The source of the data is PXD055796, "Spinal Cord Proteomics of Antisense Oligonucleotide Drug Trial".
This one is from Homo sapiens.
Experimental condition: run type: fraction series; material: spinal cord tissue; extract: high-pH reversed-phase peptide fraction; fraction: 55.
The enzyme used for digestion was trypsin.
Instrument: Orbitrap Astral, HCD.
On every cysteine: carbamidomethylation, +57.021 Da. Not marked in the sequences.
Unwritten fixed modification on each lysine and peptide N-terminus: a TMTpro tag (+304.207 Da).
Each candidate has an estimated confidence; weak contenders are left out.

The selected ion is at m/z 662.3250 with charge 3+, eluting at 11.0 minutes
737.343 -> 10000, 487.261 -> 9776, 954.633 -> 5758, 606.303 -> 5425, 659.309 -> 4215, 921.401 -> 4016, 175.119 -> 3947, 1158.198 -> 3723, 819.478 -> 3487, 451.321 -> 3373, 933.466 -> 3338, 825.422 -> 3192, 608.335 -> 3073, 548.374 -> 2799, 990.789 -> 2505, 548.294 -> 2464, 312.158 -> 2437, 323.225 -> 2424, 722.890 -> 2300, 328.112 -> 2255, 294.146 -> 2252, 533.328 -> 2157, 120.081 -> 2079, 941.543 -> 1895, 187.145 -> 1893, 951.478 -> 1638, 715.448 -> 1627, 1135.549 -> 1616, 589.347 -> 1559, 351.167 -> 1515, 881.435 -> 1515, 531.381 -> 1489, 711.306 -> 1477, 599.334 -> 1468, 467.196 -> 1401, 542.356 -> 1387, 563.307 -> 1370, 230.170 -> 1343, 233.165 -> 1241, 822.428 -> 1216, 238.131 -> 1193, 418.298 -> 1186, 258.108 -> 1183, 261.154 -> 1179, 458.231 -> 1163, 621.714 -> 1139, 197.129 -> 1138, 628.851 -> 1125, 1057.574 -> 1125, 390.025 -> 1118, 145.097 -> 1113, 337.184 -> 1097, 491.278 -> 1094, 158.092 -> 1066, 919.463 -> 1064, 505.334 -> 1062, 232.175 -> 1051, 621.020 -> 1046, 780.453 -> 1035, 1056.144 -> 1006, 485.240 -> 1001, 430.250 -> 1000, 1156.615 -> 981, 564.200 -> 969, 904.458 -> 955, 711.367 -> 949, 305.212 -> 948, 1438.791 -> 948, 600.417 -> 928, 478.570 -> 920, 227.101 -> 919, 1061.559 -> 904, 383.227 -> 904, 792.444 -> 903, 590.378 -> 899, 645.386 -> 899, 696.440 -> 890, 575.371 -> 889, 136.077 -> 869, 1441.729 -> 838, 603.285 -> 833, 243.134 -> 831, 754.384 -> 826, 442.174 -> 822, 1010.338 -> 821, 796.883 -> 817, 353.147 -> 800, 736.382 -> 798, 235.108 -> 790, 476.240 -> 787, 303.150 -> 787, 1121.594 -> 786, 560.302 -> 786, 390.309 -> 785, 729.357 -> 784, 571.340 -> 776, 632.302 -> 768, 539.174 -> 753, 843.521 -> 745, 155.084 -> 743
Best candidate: EGDMLTLFDGDGPSAR - near certain
Modified residues: only the fixed ones
Formula: C78[13C]7H134N20[15N]2O30S
Precursor error: -0.0 ppm
Intensity explained: 28%
Backbone bonds with an ion: 8 of 15
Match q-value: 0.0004
Source protein: Seizure 6-like protein 2 (SEZ6L2, Q6UXD5)
Protein positions: 576-591
Species: Homo sapiens
Order not shown by the fragments: E1-G2, L5-T6, F8-D9, G10-D11, G12-A15
Fragment annotation:
  120.081 imm. F
  158.092 y1-NH3
  175.119 y1
  305.212 intact tag
  487.261 y5
  491.278 b2
  606.303 b3
  659.309 y7
  737.343 b4
  921.401 y9
  933.466 b6-H2O
  951.478 b6